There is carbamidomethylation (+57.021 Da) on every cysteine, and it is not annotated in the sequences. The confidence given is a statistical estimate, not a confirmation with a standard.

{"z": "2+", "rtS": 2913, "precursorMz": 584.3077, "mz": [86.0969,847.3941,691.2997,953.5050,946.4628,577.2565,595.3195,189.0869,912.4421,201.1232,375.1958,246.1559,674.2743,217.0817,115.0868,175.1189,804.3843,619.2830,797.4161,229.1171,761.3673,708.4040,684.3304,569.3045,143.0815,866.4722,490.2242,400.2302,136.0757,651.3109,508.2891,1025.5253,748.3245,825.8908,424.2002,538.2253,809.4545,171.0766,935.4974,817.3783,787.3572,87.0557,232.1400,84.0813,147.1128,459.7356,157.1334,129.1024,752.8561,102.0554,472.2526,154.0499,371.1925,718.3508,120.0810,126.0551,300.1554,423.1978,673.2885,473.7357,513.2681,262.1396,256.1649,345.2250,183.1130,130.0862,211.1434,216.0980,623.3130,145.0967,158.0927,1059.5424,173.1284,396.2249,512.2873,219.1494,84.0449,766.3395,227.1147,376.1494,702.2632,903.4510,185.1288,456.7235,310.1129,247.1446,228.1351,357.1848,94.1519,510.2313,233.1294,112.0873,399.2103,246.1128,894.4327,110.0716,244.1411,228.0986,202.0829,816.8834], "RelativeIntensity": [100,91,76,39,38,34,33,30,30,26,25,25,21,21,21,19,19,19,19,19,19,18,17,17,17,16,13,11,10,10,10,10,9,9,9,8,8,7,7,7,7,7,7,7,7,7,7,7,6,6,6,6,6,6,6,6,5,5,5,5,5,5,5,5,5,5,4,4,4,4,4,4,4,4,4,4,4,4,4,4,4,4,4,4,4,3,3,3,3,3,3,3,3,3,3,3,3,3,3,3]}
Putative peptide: AALDLDGHLDK, probability 0.90
PTMs: none
Elemental formula: C50H82N14O18
Monoisotopic mass: 1166.5932 Da
Cleavages seen: 8 of 10
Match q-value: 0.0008
Source protein: TonB-dependent siderophore receptor (PBR_0438, D8DUF8)
Location: 201-211
Species: Segatella baroniae
Observed mass: 1166.601 Da
Peak identities:
- y1, 147.1128
- y2, 262.1396
- y4, 512.2873
- y5, 569.3045
- y6, 684.3304
- y7, 797.4161
- y7 2+, 399.2103
- y8, 912.4421
- y8 2+, 456.7235
- y9, 1025.5253
- y9 2+, 513.2681
- b2, 143.0815
- b3, 256.1649
- b4, 371.1925
- y1-H2O, 129.1024
- y1-NH3, 130.0862
- y8-H2O, 894.4327
- a2, 115.0868
- int ALD, 300.1554
- int DGH, 310.1129
- int LDGH, 423.1978
- immonium K-NH3, 84.0813
- immonium L/I, 86.0969
- immonium H, 110.0716
Apparently also in the isolation window: VESRPYDVLNSDEAR/3 at m/z 583.95, with y1 175.1189, b2 229.1171, y2 246.1559, y3 375.1958, b4 472.2526, y4 490.2242, y5 577.2565, y6 691.2997, y7 804.3843, b7 847.3941, y8 903.4510, b8 946.4628, b9 1059.5424

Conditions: organism=Segatella baroniae B14. Conditions of this sample: strain: B14; material: cells; medium: M2-B. Digested with trypsin. Precursors were fragmented using HCD; instrument: Q Exactive HF.